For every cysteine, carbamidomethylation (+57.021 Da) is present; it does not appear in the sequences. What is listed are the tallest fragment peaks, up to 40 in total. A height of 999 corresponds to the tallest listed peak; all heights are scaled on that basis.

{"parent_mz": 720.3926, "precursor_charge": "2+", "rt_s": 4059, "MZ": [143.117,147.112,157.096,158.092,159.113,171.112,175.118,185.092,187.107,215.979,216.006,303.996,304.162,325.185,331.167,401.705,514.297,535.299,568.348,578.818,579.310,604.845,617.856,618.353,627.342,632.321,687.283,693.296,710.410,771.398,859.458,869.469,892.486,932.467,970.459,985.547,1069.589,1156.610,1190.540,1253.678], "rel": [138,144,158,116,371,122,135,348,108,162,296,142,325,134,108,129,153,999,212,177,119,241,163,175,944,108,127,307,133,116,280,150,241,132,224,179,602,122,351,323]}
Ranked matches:
1. SVPSPLNLEEVQK 0.99
Modified residues: none | Elemental formula: C63H106N16O22 | Error: +2.7 ppm | Share of listed intensity explained: 51% | Bond coverage: 6 of 12 | From protein: SH3-containing GRB2-like protein 3-interacting protein 1 (SGIP1, A0AAA9TPM3) | Location: 393-405
Fragment assignments: 147.112 = y1; 157.096 = internal PS-CO; 159.113 = a2; 185.092 = internal PS; 187.107 = b2; 325.185 = internal PLN; 535.299 = y9++; 578.818 = y10++; 627.342 = y11++; 632.321 = y5; 859.458 = y7; 1069.589 = y9; 1156.610 = y10; 1253.678 = y11

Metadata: Sample: Bos taurus. The digesting enzyme was trypsin. Instrument = Q Exactive HF; fragmentation = HCD.